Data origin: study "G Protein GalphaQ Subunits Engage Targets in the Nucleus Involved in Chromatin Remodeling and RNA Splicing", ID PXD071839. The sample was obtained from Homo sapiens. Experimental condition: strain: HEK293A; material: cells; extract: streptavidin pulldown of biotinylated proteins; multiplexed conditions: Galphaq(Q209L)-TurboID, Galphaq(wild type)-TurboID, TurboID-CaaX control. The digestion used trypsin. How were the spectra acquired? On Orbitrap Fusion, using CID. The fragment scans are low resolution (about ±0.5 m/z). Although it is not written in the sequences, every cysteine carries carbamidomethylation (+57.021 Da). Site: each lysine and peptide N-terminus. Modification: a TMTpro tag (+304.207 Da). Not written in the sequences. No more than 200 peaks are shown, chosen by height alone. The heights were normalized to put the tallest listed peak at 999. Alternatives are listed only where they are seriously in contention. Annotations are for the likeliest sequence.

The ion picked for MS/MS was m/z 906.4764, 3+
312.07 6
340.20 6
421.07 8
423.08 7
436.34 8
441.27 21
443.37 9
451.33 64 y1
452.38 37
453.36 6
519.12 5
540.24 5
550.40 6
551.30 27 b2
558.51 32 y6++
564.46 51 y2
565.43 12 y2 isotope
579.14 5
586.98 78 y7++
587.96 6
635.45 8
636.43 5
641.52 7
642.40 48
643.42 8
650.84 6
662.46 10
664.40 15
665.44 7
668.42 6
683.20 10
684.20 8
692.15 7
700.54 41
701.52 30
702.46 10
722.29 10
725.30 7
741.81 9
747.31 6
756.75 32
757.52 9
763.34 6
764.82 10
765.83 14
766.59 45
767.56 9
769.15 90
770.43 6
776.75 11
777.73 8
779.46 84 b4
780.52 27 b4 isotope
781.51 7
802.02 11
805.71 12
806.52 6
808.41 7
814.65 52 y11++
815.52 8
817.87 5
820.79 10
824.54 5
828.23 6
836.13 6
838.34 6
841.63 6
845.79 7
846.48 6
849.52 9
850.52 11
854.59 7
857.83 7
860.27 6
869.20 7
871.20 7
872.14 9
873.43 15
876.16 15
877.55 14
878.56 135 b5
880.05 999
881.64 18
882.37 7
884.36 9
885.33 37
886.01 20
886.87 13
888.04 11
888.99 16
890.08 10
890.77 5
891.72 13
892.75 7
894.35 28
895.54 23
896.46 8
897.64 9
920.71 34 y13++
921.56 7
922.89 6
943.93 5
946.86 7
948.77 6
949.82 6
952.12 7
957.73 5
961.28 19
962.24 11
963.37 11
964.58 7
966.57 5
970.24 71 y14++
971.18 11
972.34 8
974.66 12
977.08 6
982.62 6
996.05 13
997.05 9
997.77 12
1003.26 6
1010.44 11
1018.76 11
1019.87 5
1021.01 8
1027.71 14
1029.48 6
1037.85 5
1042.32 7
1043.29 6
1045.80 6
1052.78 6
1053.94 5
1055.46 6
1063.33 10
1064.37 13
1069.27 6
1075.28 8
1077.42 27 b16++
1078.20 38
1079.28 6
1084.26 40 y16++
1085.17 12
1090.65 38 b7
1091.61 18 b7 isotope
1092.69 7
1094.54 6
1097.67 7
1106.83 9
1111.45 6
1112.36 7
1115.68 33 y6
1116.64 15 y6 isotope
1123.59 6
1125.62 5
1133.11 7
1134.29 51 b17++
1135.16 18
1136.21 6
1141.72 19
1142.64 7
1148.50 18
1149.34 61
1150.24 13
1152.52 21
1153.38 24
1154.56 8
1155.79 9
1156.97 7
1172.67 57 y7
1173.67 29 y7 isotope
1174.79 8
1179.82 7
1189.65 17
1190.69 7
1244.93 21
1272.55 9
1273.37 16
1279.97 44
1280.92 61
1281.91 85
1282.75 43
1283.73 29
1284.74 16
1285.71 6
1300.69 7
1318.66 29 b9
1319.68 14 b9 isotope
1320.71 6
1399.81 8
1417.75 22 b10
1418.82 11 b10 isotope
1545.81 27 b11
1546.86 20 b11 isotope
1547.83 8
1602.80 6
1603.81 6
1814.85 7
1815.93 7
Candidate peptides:
* MDIDVPDVEVQGPDW(ox)HLK	very likely
Formula: C109[13C]14H191N25[15N]4O37S | Monoisotopic mass: 2716.4027 Da | Share of listed intensity explained: 26% | Backbone bonds with an ion: 10 of 17 | Source protein: Neuroblast differentiation-associated protein AHNAK (AHNAK, Q09666) | Position in protein: 859-876 | Neutral mass: 2716.407 Da | Stretches of unproven order: M1-D2, I3-D4, P6-D7, V8-E9, P13-H16